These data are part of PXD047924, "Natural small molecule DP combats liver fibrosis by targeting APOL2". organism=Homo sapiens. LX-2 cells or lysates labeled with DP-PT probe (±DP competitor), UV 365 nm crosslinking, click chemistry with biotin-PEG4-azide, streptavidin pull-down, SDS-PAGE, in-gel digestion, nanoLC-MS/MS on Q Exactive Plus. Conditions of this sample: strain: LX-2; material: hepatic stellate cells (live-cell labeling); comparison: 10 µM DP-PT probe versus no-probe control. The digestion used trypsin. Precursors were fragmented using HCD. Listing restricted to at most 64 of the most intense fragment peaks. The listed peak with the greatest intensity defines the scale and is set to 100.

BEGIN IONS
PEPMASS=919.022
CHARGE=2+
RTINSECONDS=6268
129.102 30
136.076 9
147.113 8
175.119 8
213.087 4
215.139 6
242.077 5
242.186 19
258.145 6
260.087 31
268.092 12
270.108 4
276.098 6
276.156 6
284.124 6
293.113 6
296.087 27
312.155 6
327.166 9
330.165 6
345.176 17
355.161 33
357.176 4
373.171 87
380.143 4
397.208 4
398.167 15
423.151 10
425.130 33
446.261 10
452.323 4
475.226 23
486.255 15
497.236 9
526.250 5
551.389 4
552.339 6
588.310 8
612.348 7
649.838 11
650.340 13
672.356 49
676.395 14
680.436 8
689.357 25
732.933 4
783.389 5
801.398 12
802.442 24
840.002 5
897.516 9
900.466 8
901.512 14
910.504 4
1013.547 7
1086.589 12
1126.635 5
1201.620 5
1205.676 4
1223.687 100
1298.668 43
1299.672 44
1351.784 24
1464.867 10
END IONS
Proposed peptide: [Carbamyl]-DTIIKPLLVEPEGLEK
Confidence: probable, 85%
Next best: anything else - unlikely, 15%
Mods: carbamylation on the N-terminus; Intensity explained: 57%; Bonds covered: 13 of 15; Taxon: Bos taurus; Order taken from the database: P11-E12, G13-L14
Fragment annotation:
147.113  y1
276.156  y2
446.261  y4
672.356  y6
801.398  y7
900.466  y8
1013.547  y9
1126.635  y10
1223.687  y11
612.348  y11^2
1351.784  y12
676.395  y12^2
1464.867  y13
732.933  y13^2
840.002  y15^2
260.087  b2
373.171  b3
486.255  b4
129.102  y1-H2O
258.145  y2-H2O
783.389  y7-H2O
1205.676  y11-H2O
242.077  b2-H2O
355.161  b3-H2O
345.176  a3
910.504  prec-NH3^2
215.139  internal-TI
242.186  internal-IK
284.124  internal-PEG
397.208  internal-PEGL
452.323  internal-IIKP
526.250  internal-PEGLE
552.339  internal-PLLVE